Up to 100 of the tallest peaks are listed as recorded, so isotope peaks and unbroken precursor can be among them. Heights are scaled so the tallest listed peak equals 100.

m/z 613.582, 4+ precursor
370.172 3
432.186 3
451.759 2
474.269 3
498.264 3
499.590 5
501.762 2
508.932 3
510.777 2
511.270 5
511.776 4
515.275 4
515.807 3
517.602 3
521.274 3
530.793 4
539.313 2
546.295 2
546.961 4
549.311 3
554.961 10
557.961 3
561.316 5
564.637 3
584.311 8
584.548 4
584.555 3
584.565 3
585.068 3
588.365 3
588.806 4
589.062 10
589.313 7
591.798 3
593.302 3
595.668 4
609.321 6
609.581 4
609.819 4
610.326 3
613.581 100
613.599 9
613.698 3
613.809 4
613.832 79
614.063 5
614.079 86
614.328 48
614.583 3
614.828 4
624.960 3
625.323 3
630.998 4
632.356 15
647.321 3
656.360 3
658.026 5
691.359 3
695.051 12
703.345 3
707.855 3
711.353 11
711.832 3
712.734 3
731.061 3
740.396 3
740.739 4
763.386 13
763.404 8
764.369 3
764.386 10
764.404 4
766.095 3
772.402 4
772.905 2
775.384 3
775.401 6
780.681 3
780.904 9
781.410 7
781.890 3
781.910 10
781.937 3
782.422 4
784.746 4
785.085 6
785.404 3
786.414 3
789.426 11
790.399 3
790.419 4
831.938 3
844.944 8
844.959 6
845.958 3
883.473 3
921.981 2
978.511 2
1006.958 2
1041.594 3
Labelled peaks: 370.172 = y3, 498.264 = y4, 789.426 = y6, 451.759 = y7^2+, 515.807 = y8^2+, 780.904 = y13^2+, 844.959 = y14^2+, 630.998 = y16^3+, 784.746 = y20^3+, 561.316 = b5, 632.356 = b6, 763.386 = b7, 510.777 = b9^2+, 711.353 = b13^2+, 775.401 = b14^2+, 831.938 = b15^2+, 554.961 = b15^3+, 609.321 = b16^3+, 740.396 = b19^3+, 772.402 = y6-17, 501.762 = b9-18^2+, 613.581 = prec^4+, 764.386 = b7 isotope, 781.410 = y13^2+ isotope, 781.910 = y13^2+ 2nd isotope, 785.085 = y20^3+ isotope
ID: VARYAAMKEGSQEKIYKKHDV
Estimated confidence: high
PTMs: none
Elemental formula: C108H175N31O32S
Calculated mass: 2450.2740 Da
Cleavages seen: 13 of 20
From protein: Corrinoid adenosyltransferase MMAB (Mmab, Q9D273)
Residues: 217-237
Observed mass: 2450.299 Da

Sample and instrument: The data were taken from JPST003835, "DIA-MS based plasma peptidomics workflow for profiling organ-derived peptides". Sample origin: Mus musculus. Recorded for this sample: material: liver; extract: endogenous peptide extract. Take into account that no protease digestion was applied to these peptides. Mass spectrometer: timsTOF HT.